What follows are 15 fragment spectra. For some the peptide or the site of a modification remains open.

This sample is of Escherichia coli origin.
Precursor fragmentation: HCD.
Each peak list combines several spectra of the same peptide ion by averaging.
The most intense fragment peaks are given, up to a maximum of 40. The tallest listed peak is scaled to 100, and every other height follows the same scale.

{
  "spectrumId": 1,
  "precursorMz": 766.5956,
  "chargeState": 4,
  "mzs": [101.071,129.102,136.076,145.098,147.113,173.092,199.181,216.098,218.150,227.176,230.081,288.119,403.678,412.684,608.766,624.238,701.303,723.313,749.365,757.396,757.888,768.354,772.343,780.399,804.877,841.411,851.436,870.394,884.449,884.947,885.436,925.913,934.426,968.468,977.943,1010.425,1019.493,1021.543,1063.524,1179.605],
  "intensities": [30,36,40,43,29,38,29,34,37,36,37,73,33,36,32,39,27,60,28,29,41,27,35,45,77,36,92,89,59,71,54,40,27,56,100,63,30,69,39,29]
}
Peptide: YM[+15.9949]QGQVTADVSQMTEDQHLLAAHC[+57.0215]DAK (probable, 90%)
PTMs: oxidation on M2 and carbamidomethylation on C24; Calculated mass: 3062.3532 Da; Stretches of unproven order: Y1-V6, T7-D9, T14-L20, A22-D25
Peak annotations: 101.071 (Imm-Q); 129.102 (y1-H2O); 136.076 (Imm-Y); 147.113 (y1); 218.150 (y2); 288.119 (int(TAD)); 701.303 (y6); 723.313 (b6); 772.343 (y7); 804.877 (y14^2); 870.394 (y15^2); 925.913 (y16-NH3^2); 934.426 (y16^2); 977.943 (y17^2); 1010.425 (b9)

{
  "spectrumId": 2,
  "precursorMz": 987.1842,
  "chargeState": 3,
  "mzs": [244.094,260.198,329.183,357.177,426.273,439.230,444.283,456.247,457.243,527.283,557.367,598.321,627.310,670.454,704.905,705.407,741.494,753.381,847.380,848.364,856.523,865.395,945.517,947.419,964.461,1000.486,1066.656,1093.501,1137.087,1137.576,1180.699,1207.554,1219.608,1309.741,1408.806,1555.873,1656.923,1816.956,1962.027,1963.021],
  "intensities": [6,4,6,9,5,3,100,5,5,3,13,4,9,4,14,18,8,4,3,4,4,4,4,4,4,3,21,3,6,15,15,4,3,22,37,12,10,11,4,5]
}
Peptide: ELC[+57.0215]KRINTQC[+57.0215]TFVENPLDALIPSLK (confident, 99%)
PTMs: carbamidomethylation on C3 and carbamidomethylation on C10; Calculated mass: 2958.5307 Da; Taxon: Escherichia coli; Stretches of unproven order: E1-R5, I6-Q9, P16-L17, P22-S23, L24-K25
Peak annotations: 244.094 (int(EN)); 260.198 (y2); 329.183 (int(INT)); 426.273 (y4-H2O); 444.283 (y4); 457.243 (int(INTQ)); 557.367 (y5); 670.454 (y6); 704.905 (y13^2); 705.407 (y13^2+i); 741.494 (y7); 856.523 (y8); 1066.656 (y10); 1137.087 (y20^2); 1180.699 (y11); 1309.741 (y12); 1408.806 (y13); 1555.873 (y14); 1656.923 (y15); 1816.956 (y16)

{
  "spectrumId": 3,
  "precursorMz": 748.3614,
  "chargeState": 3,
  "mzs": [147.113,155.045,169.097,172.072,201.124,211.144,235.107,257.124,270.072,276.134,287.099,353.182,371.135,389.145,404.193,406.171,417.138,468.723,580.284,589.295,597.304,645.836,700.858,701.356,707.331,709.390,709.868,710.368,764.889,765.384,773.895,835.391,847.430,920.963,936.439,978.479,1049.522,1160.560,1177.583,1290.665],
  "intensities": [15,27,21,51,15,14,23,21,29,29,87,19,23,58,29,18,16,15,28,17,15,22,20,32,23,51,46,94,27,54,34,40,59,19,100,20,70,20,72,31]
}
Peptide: GNDFFQQIQLTQC[+57.0215]TRC[+57.0215]VK (possible, 60%) or anything else (possible, 40%)
Peak annotations: 147.113 (y1); 155.045 (b2-NH3); 172.072 (b2); 270.072 (b3-NH3); 287.099 (b3); 417.138 (b4-NH3)

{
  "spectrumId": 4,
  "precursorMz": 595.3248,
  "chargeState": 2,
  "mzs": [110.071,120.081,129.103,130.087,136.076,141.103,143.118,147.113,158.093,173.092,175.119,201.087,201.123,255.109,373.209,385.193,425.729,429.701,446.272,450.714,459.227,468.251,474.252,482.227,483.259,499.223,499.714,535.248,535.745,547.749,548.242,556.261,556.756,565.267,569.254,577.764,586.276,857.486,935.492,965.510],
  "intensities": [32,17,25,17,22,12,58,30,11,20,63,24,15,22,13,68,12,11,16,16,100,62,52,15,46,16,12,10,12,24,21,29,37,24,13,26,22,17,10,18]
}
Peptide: [+162.0528]-GIPADKISAR (probable, 90%)
PTMs: a hexose on the N-terminus; Calculated mass: 1188.6350 Da; Taxon: Escherichia coli; Stretches of unproven order: G1-K6, S8-A9
Peak annotations: 158.093 (y1-NH3); 175.119 (y1); 446.272 (y4); 483.259 (b4-H2O); 857.486 (b7)

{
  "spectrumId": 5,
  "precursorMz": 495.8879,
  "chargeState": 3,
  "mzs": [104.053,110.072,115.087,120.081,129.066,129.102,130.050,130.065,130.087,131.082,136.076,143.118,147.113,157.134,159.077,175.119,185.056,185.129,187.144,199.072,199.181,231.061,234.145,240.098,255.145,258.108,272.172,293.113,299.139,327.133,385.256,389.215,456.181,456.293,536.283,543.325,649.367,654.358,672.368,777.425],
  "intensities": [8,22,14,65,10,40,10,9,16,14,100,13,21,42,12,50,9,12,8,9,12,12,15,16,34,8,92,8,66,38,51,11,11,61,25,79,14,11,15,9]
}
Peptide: YYEQDDESALPR (confident, 99%)
PTMs: none; Calculated mass: 1484.6420 Da; Stretches of unproven order: Q4-D6
Peak annotations: 131.082 (int(SA-CO)); 136.076 (Imm-Y); 157.134 (int(AL-CO)); 159.077 (int(SA)); 175.119 (y1); 185.129 (int(AL)); 231.061 (int(DD)); 240.098 (int(EQ-H2O)); 255.145 (y2-NH3); 258.108 (int(EQ)); 272.172 (y2); 293.113 (int(YE)); 299.139 (a2); 327.133 (b2); 385.256 (y3); 456.181 (b3); 456.293 (y4); 543.325 (y5); 654.358 (y6-H2O); 672.368 (y6)

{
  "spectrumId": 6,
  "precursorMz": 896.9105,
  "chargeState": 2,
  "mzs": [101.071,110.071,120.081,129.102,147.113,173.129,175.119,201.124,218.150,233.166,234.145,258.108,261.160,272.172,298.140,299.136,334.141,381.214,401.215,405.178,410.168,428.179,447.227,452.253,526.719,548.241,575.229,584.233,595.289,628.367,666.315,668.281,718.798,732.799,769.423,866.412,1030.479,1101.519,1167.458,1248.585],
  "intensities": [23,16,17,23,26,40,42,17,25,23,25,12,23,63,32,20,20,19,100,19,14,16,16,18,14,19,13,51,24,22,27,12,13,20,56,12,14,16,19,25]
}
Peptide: ESGATVF[+0.9840]AYHVNDPER (probable, 90%)
PTMs: deamidation on F7; Calculated mass: 1791.8064 Da; Taxon: Escherichia coli; Stretches of unproven order: E1-V6, F7-Y9, H10-D13, P14-E15
Peak annotations: 110.071 (Imm-H); 120.081 (Imm-F); 175.119 (y1); 401.215 (y3); 428.179 (b5-H2O); 866.412 (y7); 1248.585 (y10)

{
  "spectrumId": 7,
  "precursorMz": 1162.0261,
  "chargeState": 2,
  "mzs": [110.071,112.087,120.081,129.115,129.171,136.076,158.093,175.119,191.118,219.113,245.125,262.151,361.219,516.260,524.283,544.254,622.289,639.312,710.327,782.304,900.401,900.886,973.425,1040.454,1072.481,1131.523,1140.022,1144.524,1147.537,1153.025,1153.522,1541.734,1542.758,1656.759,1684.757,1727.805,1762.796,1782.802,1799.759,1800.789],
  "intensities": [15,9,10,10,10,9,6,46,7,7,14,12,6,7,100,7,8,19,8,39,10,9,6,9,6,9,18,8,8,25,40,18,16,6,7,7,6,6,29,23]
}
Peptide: FASTHTDSSAQTVSLEDYVSR with a sodium ion in place of a proton (+21.982 Da); the site is not settled (probable, 90%)
Taxon: Escherichia coli
Peak annotations: 110.071 (Imm-H); 112.087 (Imm-R-NH3); 120.081 (Imm-F); 129.115 (Imm-R); 136.076 (Imm-Y); 158.093 (y1-NH3); 175.119 (y1); 191.118 (a2); 219.113 (b2); 245.125 (y2-NH3); 262.151 (y2); 361.219 (y3); 516.260 (a5); 524.283 (y4); 544.254 (b5); 622.289 (y5-NH3); 639.312 (y5); 782.304 (b7); 900.401 (b17^2); 973.425 (b18-NH3^2); 1153.025 (precursor-H2O^2); 1153.522 (precursor-NH3^2); 1541.734 (y14); 1542.758 (y14+i); 1656.759 (a16); 1684.757 (b16); 1762.796 (y16-NH3); 1799.759 (b17); 1800.789 (b17+i)

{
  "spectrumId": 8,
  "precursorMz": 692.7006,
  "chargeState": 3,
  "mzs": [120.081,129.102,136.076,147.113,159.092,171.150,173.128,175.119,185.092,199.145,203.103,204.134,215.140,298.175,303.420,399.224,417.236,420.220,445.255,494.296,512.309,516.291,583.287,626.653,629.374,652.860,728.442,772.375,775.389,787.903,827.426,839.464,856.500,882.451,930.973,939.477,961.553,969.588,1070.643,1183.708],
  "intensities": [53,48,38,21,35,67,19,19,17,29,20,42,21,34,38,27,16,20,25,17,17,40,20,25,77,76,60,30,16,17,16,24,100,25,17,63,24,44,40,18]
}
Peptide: VVNSKEDIRAFAENWLGK (probable, 90%)
PTMs: none; Calculated mass: 2075.0800 Da; Taxon: Escherichia coli; Stretches of unproven order: S4-D7, I8-L16
Peak annotations: 120.081 (Imm-F); 129.102 (y1-H2O); 147.113 (y1); 159.092 (Imm-W); 171.150 (a2); 199.145 (b2); 204.134 (y2); 626.653 (y16^3); 652.860 (y11^2); 772.375 (b7); 882.451 (y15^2); 930.973 (y16-NH3^2); 939.477 (y16^2)

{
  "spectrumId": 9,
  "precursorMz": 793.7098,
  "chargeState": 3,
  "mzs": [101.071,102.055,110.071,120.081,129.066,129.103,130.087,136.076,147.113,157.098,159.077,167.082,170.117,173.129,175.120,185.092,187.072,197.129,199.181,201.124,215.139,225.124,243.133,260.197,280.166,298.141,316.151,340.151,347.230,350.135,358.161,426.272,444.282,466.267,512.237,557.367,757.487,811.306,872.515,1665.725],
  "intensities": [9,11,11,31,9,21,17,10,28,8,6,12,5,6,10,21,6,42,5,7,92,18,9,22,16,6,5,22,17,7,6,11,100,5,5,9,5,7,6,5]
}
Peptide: EIDATC[+57.0215]TFSNQAFDSLIPSLK and a sodium ion in place of a proton (+21.982 Da), position not fixed by the fragments (probable, 90%)
Taxon: Escherichia coli
Peak annotations: 101.071 (Imm-Q); 102.055 (a1); 120.081 (Imm-F); 129.103 (y1-H2O); 130.087 (y1-NH3); 147.113 (y1); 157.098 (int(PS-CO)); 167.082 (int(PS-H2O)); 173.129 (int(SL-CO)); 185.092 (int(PS)); 201.124 (int(SL)); 215.139 (a2); 225.124 (b2-H2O); 243.133 (b2); 260.197 (y2); 298.141 (int(DSL-H2O)); 316.151 (int(DSL)); 347.230 (y3); 350.135 (int(FDS)); 426.272 (y4-H2O); 444.282 (y4); 557.367 (y5); 757.487 (y7); 872.515 (y8)

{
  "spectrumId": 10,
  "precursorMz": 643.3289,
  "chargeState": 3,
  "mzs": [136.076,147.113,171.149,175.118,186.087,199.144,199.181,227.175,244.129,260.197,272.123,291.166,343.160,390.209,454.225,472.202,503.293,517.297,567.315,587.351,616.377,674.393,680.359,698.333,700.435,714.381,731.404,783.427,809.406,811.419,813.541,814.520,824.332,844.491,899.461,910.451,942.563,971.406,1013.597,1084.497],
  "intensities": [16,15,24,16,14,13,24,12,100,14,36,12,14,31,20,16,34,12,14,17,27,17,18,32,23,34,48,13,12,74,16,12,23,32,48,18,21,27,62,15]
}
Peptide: VVN[+0.9840]VDFVMLTEYAADIK (probable, 90%)
PTMs: deamidation on N3; Calculated mass: 1926.9649 Da; Taxon: Escherichia coli; Stretches of unproven order: N3-L9, A13-D15
Peak annotations: 136.076 (Imm-Y); 147.113 (y1); 171.149 (a2); 199.144 (b2); 260.197 (y2); 517.297 (y5); 680.359 (y6); 809.406 (y7); 910.451 (y8)
Probable co-eluting peptide: NPPAGEEEFLLDLLTNR (3+), giving 175.118 (y1); 390.209 (y3); 503.293 (y4); 616.377 (y5); 731.404 (y6); 824.332 (b8); 844.491 (y7); 971.406 (b9); 1084.497 (b10)

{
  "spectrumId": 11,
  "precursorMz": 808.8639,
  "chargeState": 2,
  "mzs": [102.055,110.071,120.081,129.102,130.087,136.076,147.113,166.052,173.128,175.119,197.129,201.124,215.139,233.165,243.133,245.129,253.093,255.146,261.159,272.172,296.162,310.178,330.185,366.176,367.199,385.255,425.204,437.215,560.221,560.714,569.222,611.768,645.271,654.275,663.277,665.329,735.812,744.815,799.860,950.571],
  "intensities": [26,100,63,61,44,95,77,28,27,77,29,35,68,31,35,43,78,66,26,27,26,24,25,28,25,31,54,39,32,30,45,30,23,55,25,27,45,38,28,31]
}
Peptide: ELNEQLEENLGYK with a potassium ion in place of a proton (+37.956 Da) (unlocalised) (probable, 90%)
Taxon: Escherichia coli
Peak annotations: 102.055 (a1); 129.102 (y1-H2O); 130.087 (y1-NH3); 136.076 (Imm-Y); 147.113 (y1); 215.139 (a2); 243.133 (b2); 310.178 (y2); 367.199 (y3); 735.812 (y12-NH3^2); 799.860 (precursor-H2O^2)

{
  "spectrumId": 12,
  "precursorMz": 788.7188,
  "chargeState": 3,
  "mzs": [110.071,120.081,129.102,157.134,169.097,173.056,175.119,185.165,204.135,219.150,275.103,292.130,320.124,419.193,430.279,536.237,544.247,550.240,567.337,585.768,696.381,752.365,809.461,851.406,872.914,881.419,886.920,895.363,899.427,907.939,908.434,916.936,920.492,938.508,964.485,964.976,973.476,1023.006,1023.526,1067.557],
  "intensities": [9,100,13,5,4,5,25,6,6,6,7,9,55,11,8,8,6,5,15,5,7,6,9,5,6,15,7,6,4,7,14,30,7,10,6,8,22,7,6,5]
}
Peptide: DGFVIAGGGGMVVVEELEHALAR + a potassium ion in place of a proton (+37.956 Da) (site open) (probable, 90%)
Taxon: Escherichia coli
Peak annotations: 110.071 (Imm-H); 120.081 (Imm-F); 173.056 (b2); 175.119 (y1); 292.130 (a3); 320.124 (b3); 419.193 (b4); 430.279 (y4); 544.247 (y9-H2O^2); 567.337 (y5); 696.381 (y6); 809.461 (y7); 872.914 (y17-NH3^2); 881.419 (y17^2); 907.939 (y18-H2O^2); 908.434 (y18-NH3^2); 916.936 (y18^2); 964.485 (y19-H2O^2); 964.976 (y19-NH3^2); 973.476 (y19^2); 1023.006 (y20^2)

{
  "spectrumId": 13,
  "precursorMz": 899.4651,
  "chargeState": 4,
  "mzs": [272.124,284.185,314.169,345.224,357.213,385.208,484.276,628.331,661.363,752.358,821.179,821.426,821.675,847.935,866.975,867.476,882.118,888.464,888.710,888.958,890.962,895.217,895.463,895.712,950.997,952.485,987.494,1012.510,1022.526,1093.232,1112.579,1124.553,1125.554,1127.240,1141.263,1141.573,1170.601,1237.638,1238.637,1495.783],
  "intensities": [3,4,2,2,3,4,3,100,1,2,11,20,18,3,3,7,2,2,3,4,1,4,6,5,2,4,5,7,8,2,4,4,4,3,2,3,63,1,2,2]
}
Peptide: VVDAQPMRFPVQYVNRPNLDFRGYAGTLASGR (probable, 90%)
PTMs: none; Calculated mass: 3593.8314 Da; Taxon: Escherichia coli; Stretches of unproven order: V1-D3, Q5-P10, V11-R16, P17-D20, F21-R22, Y24-A25, G26-R32
Peak annotations: 314.169 (b3); 357.213 (a4); 385.208 (b4); 628.331 (y12^2); 661.363 (y7); 821.179 (y29^4); 821.426 (y29^4+i); 821.675 (y29^4+2i); 847.935 (y16^2); 895.217 (precursor-NH3^4); 895.463 (y9); 950.997 (b16^2); 952.485 (y10); 1124.553 (b10-NH3); 1125.554 (b10-NH3+i); 1141.573 (b10); 1170.601 (b20^2); 1237.638 (y12-H2O); 1238.637 (y12-NH3)

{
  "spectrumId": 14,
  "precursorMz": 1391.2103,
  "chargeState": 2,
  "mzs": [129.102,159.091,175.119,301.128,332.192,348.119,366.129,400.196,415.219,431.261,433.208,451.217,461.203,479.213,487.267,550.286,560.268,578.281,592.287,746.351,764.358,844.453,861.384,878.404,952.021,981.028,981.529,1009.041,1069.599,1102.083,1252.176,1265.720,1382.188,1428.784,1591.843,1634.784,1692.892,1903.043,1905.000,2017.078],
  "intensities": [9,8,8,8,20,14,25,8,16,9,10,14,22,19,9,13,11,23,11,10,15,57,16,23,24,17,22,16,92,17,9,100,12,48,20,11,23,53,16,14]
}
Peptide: YDSIVWN[+0.9840]PITYYPVPKPSTQVGQK (confident, 99%)
PTMs: deamidation on N7; Calculated mass: 2780.4061 Da; Taxon: Escherichia coli; Stretches of unproven order: Y1-S3, P8-I9, P13-V14, P15-K16, P17-Q20, G22-K24
Peak annotations: 129.102 (y1-H2O); 159.091 (Imm-W); 332.192 (y3); 348.119 (b3-H2O); 366.129 (b3); 415.219 (int(DSIV)); 431.261 (y4); 451.217 (a4); 461.203 (b4-H2O); 479.213 (b4); 550.286 (a5); 560.268 (b5-H2O); 578.281 (b5); 746.351 (b6-H2O); 764.358 (b6); 844.453 (y8); 861.384 (b7-H2O); 952.021 (y17^2); 1069.599 (y10); 1265.720 (y12); 1428.784 (y13); 1591.843 (y14); 1692.892 (y15); 1903.043 (y17)

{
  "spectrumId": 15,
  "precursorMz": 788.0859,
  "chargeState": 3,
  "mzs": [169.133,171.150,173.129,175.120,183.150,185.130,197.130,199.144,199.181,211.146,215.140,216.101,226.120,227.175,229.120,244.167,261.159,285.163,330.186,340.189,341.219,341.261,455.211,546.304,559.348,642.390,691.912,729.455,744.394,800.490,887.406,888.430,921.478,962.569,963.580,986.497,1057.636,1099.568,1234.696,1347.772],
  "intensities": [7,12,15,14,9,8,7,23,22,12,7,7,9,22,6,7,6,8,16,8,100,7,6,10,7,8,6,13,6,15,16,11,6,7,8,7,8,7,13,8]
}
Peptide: VVMMPLEASSLM[+15.9949]GSIAGIAELVK (possible, 55%) or VVMM[+15.9949]PLEASSLMGSIAGIAELVK (unlikely, 30%) or anything else (unlikely, 15%)
Taxon: Escherichia coli
Peak annotations under the best match: 171.150 (a2); 199.144 (b2); 330.186 (b3); 341.261 (y3-H2O); 559.348 (y5); 729.455 (y7); 800.490 (y8); 1057.636 (y11)